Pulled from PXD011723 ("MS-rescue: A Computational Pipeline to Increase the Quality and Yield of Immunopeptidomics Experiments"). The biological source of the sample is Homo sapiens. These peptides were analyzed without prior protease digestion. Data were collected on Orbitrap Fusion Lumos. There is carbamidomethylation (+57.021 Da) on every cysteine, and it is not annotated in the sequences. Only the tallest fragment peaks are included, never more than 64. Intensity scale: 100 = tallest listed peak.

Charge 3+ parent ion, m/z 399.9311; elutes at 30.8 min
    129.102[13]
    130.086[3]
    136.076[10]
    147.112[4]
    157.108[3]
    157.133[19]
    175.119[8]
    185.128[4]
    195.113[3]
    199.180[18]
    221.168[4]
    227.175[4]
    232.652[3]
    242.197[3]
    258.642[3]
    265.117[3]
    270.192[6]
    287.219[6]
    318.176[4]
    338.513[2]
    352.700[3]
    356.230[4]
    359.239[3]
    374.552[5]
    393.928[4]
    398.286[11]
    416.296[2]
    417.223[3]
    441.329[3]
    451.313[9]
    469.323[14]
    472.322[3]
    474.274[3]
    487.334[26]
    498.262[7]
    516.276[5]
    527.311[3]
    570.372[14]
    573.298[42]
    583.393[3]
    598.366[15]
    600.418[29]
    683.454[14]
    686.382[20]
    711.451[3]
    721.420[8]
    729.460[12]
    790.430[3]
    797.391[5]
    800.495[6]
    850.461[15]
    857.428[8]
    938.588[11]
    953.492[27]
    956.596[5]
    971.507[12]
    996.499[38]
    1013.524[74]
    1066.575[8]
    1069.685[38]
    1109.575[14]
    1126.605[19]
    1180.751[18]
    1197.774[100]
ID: RLKAELARLK (high)
Chemical formula: C53H100N18O13
Monoisotopic mass: 1196.7717 Da
Explained intensity: 39%
Cleavages seen: 8 of 9
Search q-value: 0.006
Protein match: 28S rRNA (cytosine-C(5))-methyltransferase (NSUN5, Q96P11)
Position in protein: 101-110
Residues the ladder does not order: R1-L2
Peak assignments: 129.102 y1-H2O; 130.086 y1-NH3; 147.112 y1; 242.197 a2; 270.192 b2; 356.230 b6^2; 393.928 prec-H2O^3; 398.286 b3; 416.296 y3; 441.329 a4; 451.313 b4-H2O; 469.323 b4; 487.334 y4; 570.372 a5; 583.393 y5-NH3; 598.366 b5; 600.418 y5; 683.454 a6; 711.451 b6; 729.460 y6; 800.495 y7; 938.588 b8; 1197.774 prec